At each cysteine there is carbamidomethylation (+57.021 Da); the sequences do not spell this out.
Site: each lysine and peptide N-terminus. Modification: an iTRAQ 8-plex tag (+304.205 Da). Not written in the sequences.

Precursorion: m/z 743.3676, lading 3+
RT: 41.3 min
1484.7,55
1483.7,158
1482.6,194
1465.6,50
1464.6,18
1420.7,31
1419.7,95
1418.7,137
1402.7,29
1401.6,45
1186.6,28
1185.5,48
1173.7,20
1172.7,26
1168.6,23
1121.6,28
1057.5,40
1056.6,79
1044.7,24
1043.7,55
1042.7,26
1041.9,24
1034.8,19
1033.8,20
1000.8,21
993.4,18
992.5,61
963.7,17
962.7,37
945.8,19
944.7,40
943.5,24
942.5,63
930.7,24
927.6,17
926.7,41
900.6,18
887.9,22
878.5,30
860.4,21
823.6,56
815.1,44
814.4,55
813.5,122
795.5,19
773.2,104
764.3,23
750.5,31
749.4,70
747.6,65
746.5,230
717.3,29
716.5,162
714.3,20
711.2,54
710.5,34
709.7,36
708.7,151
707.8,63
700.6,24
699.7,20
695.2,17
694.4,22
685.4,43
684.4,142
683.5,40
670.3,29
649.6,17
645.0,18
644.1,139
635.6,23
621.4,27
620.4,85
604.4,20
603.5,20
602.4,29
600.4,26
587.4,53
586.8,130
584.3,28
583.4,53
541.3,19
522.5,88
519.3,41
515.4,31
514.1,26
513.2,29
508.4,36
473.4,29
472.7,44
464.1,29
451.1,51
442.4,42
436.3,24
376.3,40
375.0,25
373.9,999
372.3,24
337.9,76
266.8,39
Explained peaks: {"y3": 436.3, "y4": 583.4, "y5": 684.4, "y6": 813.5, "y7": 942.5, "y8": 1056.6, "y9": 1185.5, "y12": 1482.6, "b1": 376.3, "b4": 746.5, "b4++": 373.9, "b6": 944.7, "b7": 1043.7, "b7++": 522.5, "b8": 1172.7, "b8++": 586.8, "b9++": 644.1, "b10++": 708.7, "b11++": 773.2, "b12++": 823.6, "b2-NH3": 515.4, "y5 iso1": 685.4, "b4 iso1": 747.6, "y6 iso1": 814.4, "y7 iso1": 943.5, "b6 iso1": 945.8, "b7 iso1": 1044.7, "y8 iso1": 1057.5, "b8 iso1": 1173.7, "y9 iso1": 1186.6, "y12 iso1": 1483.7}
Top hit: ARVDPTVENEETFM[+15.9949]NR
Reliability: 0.99
Precursor mass error: -1.6 ppm
Share of listed intensity explained: 57%
Cleavages seen: 10 of 15
Protein: Mortality factor 4-like protein 1 (Morf4l1, Q6AYU1)
Neutral mass: 2227.081 Da

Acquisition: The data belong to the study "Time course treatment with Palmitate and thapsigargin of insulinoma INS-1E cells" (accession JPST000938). organism=Rattus rattus. Sample conditions: material: INS-1E insulinoma cells; strain: INS-1E. Cleaved with trypsin. For these measurements the instrument was LTQ Orbitrap Velos and fragmentation was done by CID. Low-resolution MS/MS; allow 0.5 m/z on fragment masses.